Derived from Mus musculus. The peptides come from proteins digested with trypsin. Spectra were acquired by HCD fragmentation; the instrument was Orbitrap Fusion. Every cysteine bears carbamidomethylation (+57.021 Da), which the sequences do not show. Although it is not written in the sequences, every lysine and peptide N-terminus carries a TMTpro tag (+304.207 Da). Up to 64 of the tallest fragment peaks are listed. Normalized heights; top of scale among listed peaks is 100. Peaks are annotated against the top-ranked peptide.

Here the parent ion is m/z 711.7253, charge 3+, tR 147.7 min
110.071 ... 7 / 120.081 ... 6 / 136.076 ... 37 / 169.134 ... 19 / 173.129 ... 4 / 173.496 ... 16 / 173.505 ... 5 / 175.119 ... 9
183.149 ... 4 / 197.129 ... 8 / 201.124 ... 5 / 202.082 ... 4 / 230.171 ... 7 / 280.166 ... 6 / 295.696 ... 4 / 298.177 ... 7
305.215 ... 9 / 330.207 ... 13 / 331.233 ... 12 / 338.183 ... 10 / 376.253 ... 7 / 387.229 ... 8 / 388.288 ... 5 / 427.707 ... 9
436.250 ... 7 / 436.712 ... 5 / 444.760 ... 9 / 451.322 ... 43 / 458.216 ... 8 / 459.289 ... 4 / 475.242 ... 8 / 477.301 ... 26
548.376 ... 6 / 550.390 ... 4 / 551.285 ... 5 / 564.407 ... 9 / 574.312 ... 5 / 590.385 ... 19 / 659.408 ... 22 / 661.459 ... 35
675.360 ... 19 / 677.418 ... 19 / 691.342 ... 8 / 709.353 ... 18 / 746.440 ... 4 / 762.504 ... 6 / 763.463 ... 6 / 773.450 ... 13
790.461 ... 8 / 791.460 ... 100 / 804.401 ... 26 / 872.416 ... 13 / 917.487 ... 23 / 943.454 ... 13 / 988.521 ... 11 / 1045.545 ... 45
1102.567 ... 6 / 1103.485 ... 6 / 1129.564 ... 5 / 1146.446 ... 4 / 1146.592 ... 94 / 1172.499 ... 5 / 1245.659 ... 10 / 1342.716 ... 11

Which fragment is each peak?
y1 +R (175.119) | y2 +Y (338.183) | y3 +H (475.242) | y4 +V (574.312) | y5 +T (675.360) | y6 +E (804.401) | y7 +L (917.487) | y8 +A (988.521) | y9 +G (1045.545) | y10 +T (1146.592) | y11 +V (1245.659) | y12 +P (1342.716) | b1 +A (376.253) | b2 +T (477.301) | b3 +I (590.385) | b4 +S (677.418) | b5 +N (791.460) | y3-NH3 (458.216) | y10-NH3 (1129.564) | b2-H2O (459.289) | b4-H2O (659.408) | b5-H2O (773.450) | a5 (763.463) | int. PV-CO (169.134) | int. IS-CO (173.129) | int. PV (197.129) | int. IS (201.124) | int. SN (202.082) | int. PVT-H2O (280.166) | int. PVT (298.177) | H immonium (110.071) | Y immonium (136.076) | tag ion (305.215)

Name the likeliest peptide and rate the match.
{"ATISNPVTGALETVHYR": "99%"}

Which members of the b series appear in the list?
b1, b2, b3, b4 and b5.

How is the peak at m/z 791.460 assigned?
The peak at m/z 791.460 is assigned to b5, which represents the first 5 residues (ATISN), charge 1+.

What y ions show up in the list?
y1, y2, y3, y4, y5, y6, y7, y8, y9, y10, y11 and y12.